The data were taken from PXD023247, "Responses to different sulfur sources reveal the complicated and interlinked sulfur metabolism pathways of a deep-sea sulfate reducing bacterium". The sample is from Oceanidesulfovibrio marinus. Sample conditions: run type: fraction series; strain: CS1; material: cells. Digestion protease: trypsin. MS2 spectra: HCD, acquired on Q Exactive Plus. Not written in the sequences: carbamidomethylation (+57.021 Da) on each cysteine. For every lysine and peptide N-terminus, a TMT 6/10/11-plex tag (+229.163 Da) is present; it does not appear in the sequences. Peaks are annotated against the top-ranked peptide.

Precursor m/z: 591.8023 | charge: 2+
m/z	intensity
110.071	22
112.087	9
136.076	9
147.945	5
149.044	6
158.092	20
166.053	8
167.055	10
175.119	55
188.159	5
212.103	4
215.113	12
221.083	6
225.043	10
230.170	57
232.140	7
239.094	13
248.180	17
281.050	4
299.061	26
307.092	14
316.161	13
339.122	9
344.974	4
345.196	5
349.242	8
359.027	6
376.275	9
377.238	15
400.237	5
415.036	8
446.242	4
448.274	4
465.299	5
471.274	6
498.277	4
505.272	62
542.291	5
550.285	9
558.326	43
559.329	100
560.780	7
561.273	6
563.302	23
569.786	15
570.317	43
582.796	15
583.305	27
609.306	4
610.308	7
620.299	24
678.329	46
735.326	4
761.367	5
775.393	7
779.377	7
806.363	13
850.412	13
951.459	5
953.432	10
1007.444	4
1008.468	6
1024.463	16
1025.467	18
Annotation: 175.119 is y1 +R; 232.140 is y2 +G; 505.272 is y5 +TAT; 620.299 is y6 +D; 735.326 is y7 +D; 806.363 is y8 +A; 377.238 is b1 +F; 448.274 is b2 +A; 563.302 is b3 +D; 678.329 is b4 +D; 779.377 is b5 +T; 850.412 is b6 +A; 951.459 is b7 +T; 158.092 is y1-17; 215.113 is y2-17; 316.161 is y3-17; 761.367 is b5-18; 349.242 is a1; 582.796 is prec-18(2+); 112.087 is Imm-R-17; 230.170 is cleaved tag
Plausible peptides: {"FADDTATGR": "secure, 99%"}
Explained intensity: 43% | Cleavages seen: 8 of 8 | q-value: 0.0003 | Precursor neutral mass: 1181.590 Da